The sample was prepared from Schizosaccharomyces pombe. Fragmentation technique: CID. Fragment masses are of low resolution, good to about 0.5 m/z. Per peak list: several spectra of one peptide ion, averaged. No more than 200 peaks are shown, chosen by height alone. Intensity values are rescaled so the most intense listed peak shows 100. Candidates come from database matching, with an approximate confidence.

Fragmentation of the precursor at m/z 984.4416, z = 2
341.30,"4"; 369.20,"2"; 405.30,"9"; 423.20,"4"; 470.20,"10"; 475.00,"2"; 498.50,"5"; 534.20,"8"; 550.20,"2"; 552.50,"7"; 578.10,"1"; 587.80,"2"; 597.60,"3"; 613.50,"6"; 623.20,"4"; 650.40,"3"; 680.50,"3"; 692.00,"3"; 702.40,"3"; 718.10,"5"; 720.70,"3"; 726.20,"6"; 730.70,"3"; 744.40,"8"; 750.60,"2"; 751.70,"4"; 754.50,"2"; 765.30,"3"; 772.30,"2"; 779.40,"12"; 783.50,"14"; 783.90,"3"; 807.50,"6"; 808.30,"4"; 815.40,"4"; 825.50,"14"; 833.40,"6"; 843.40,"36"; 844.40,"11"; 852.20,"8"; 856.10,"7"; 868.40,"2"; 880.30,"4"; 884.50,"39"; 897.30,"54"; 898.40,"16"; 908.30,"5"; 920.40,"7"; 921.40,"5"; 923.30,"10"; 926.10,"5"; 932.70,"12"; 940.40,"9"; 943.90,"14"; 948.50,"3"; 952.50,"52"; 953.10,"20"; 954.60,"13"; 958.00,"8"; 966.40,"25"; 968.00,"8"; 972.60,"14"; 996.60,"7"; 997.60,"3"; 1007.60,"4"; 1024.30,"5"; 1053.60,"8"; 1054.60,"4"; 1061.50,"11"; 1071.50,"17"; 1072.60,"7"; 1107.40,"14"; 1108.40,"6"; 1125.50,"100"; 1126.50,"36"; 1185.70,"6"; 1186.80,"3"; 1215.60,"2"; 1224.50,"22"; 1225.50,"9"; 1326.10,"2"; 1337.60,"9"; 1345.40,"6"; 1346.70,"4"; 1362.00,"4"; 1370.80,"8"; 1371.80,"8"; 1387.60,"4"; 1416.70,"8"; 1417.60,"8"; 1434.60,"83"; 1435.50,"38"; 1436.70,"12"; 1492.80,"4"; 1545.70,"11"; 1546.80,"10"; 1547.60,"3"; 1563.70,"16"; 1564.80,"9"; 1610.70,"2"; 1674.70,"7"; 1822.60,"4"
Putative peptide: SLGM[Oxidation]EPLVEVNC[Carbamidomethyl]AEEM[Oxidation]K
Confidence in the match: high, 99%
Competing matches: -
Theoretical neutral mass: 1966.8686 Da
Intensity explained: 58%
Backbone bonds with an ion: 13 of 16
Protein match: Multifunctional tryptophan biosynthesis protein (trp1, Q92370)
Location: 420-436
Peak assignments:
- 423.20: y3
- 623.20: y5
- 897.30: y7
- 1125.50: y9
- 1224.50: y10
- 1337.60: y11
- 1434.60: y12
- 1563.70: y13
- 884.50: y15^2
- 405.30: b4
- 744.40: b7
- 843.40: b8
- 972.60: b9
- 1071.50: b10
- 1185.70: b11
- 1416.70: b13
- 1545.70: b14
- 1674.70: b15
- 765.30: y6-H2O
- 880.30: y7-NH3
- 1107.40: y9-H2O
- 825.50: b8-H2O
- 1053.60: b10-H2O
- 815.40: a8
- 844.40: b8 13C
- 898.40: y7 13C
- 1054.60: b10-H2O 13C
- 1072.60: b10 13C
- 1126.50: y9 13C
- 1186.80: b11 13C
- 1225.50: y10 13C
- 1435.50: y12 13C
- 1546.80: b14 13C
- 1564.80: y13 13C